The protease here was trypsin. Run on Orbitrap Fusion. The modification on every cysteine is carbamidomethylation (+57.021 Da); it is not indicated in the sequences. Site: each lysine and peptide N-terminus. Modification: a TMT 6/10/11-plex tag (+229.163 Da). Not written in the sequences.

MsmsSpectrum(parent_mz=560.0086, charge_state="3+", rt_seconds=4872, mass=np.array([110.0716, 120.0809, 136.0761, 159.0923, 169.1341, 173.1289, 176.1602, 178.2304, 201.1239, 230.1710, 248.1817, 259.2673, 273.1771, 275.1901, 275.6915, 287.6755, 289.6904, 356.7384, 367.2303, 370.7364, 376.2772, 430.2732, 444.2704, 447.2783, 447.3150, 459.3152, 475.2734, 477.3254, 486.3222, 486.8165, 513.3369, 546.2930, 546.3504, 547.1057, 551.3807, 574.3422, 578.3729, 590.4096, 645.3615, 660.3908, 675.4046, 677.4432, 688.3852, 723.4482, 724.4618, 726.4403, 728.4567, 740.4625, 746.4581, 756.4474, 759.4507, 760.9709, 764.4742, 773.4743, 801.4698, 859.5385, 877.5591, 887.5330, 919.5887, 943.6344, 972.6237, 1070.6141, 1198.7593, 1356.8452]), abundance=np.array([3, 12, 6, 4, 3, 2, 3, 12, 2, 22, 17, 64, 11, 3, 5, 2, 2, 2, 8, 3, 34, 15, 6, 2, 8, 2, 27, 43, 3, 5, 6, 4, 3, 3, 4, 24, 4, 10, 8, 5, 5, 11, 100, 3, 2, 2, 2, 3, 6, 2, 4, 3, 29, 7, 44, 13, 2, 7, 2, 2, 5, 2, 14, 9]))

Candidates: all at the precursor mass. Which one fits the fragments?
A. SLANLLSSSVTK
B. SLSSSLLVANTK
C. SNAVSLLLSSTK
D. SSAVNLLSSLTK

D
Number of matched b and y ions: 3 for A, 2 for B, 6 for C and 10 for D.

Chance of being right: 0.99
Annotated peaks: y1 = 376.2772; y2 = 477.3254; y3 = 590.4096; y4 = 677.4432; y5 = 764.4742; y6 = 877.5591; b3 = 475.2734; b4 = 574.3422; b5 = 688.3852; b6 = 801.4698; y2-H2O = 459.3152; y5-H2O = 746.4581; y6-H2O²⁺ = 430.2732; y7-H2O = 972.6237; y7-H2O²⁺ = 486.8165; b9-H2O = 1070.6141; a3 = 447.2783; a4 = 546.3504; a5 = 660.3908; a6 = 773.4743; internal LS-CO = 173.1289; internal LS = 201.1239; cleaved tag = 230.1710